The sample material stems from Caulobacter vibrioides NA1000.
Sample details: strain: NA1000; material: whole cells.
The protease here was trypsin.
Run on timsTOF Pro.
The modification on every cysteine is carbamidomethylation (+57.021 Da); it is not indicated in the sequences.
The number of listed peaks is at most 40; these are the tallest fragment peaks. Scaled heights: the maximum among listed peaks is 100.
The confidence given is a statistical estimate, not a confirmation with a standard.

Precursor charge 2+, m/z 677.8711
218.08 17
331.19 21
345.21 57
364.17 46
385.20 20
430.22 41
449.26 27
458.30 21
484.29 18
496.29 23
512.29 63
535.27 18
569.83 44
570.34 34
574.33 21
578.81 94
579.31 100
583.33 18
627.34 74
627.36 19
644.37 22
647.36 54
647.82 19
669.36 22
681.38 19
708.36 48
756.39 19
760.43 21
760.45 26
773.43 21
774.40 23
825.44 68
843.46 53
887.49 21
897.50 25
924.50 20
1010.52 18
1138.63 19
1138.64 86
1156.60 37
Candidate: VVMT[Dehydrated]VAQADLPTK, 65%
Peak identities:
579.31  y11²⁺+i
578.81  y11²⁺
627.34  y6-NH3
825.44  y8-H2O
512.29  b5
345.21  y3
843.46  y8
1156.60  y11
669.36  parent-NH3²⁺
644.37  y6
458.30  y4
924.50  y9-H2O
1010.52  b10
484.29  a5
583.33  b6